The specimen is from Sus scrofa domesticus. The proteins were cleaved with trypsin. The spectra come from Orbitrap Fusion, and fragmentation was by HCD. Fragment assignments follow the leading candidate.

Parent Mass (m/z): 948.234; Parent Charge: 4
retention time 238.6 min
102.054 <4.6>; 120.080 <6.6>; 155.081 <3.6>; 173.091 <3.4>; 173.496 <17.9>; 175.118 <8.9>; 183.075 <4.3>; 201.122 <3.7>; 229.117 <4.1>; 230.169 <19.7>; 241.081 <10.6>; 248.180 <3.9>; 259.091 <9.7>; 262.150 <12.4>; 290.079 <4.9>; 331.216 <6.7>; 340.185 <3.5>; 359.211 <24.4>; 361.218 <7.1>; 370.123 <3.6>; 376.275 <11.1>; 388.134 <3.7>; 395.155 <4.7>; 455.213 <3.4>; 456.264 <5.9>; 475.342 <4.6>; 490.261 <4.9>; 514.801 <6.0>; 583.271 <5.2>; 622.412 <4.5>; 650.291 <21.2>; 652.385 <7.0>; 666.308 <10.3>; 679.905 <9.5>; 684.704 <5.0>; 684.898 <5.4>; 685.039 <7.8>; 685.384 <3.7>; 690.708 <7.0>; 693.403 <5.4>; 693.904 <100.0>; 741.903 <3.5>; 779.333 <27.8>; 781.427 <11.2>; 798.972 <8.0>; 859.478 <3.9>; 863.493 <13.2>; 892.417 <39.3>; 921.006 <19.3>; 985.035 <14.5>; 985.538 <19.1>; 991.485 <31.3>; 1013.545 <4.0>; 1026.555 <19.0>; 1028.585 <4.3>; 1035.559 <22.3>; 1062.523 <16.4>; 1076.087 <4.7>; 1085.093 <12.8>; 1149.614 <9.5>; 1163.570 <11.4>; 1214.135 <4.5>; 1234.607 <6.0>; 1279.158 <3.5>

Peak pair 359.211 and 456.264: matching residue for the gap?
Here the gap is 97.053, a match for proline (P) with its residue mass of 97.053.

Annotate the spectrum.
m/z 693.904: b(8)++
m/z 892.417: y(7)
m/z 991.485: y(8)
m/z 779.333: y(6)
m/z 359.211: b(1)
m/z 1035.559: b(14)++
m/z 650.291: y(5)
m/z 230.169: cleaved tag
m/z 921.006: b(12)++
m/z 985.538: b(13)++ M+1
m/z 1026.555: b(14)-H2O++
m/z 1062.523: y(9)
m/z 985.035: b(13)++
m/z 863.493: b(11)++
m/z 1085.093: b(15)++
m/z 262.150: y(2)
m/z 1163.570: y(10)
m/z 781.427: b(5)
m/z 241.081: EE-H2O internal
m/z 259.091: EE internal
m/z 1149.614: b(16)++
m/z 175.118: y(1)
m/z 798.972: b(10)++
m/z 361.218: y(3)
m/z 652.385: b(4)
m/z 331.216: a(1)
m/z 120.080: F immonium
m/z 1234.607: y(11)
m/z 456.264: b(2)
m/z 684.898: b(8)-H2O++
m/z 583.271: PLEDQ internal
m/z 490.261: y(4)
m/z 290.079: EC[Carbamidomethyl] internal
m/z 1076.087: b(15)-H2O++
m/z 102.054: E immonium
m/z 1214.135: b(17)++
m/z 229.117: VE internal
m/z 388.134: EEE internal
m/z 685.384: b(8)-NH3++
m/z 201.122: TV internal
m/z 155.081: AT-H2O internal
m/z 370.123: EEE-H2O internal
m/z 340.185: PLE internal
m/z 173.091: AT internal
m/z 455.213: PLED internal

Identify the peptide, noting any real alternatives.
{"[TMT6plex]-EPPVEFTK[TMT6plex]PLEDQTVEEEATAVLEC[Carbamidomethyl]EVSR": 0.99}

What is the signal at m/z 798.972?
The ion at m/z 798.972 is b(10)++, corresponding to the first 10 residues (EPPVEFTKPL), charge 2+.

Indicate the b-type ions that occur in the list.
b1, b2, b4, b5, b8, b10, b11, b12, b13, b14, b15, b16 and b17.